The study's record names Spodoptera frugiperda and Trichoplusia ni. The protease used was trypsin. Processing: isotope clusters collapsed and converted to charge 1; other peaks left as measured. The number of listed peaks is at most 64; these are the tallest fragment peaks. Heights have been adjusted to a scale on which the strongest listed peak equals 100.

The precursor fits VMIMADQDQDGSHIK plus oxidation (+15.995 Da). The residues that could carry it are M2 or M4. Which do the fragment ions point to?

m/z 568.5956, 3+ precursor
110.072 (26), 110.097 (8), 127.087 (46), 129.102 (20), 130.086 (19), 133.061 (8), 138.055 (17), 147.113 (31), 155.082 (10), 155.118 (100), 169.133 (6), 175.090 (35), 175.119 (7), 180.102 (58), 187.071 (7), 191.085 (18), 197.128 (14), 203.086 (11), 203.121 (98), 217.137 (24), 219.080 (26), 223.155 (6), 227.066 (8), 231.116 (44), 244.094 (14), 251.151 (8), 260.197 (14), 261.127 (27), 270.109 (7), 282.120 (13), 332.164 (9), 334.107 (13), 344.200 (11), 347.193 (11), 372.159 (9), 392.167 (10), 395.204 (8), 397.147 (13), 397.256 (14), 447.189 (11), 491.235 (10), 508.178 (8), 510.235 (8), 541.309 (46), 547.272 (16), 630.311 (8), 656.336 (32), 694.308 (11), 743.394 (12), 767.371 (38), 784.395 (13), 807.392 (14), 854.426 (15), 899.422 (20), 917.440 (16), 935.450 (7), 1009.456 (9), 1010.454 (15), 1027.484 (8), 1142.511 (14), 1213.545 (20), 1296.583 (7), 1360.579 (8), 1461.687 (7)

M4, not M2, is consistent with b2+ at 231.116, b3+ at 344.200 and y12+ at 1360.579. It sits on M4: VMIM(ox)ADQDQDGSHIK.

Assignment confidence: 99%
Assignments:
  147.113 y1+
  260.197 y2+
  397.256 y3+
  541.309 y5+
  656.336 y6+
  784.395 y7+
  899.422 y8+
  1027.484 y9+
  1142.511 y10+
  1213.545 y11+
  1360.579 y12+
  231.116 b2+
  344.200 b3+
  491.235 b4+
  129.102 y1-H2O+
  130.086 y1-NH3+
  767.371 y7-NH3+
  1010.454 y9-NH3+
  1296.583 y12-CH4SO+
  203.121 a2+
  187.071 internal-AD
  191.085 internal-M(ox)A-CO
  219.080 internal-M(ox)A
  223.155 internal-HI-CO
  244.094 internal-DQ
  251.151 internal-HI
  261.127 internal-IM(ox)
  282.120 internal-GSH
  332.164 internal-IM(ox)A
  334.107 internal-M(ox)AD
  392.167 internal-MIM(ox)
  395.204 internal-GSHI
  397.147 internal-DGSH
  447.189 internal-IM(ox)AD
  110.072 imm. H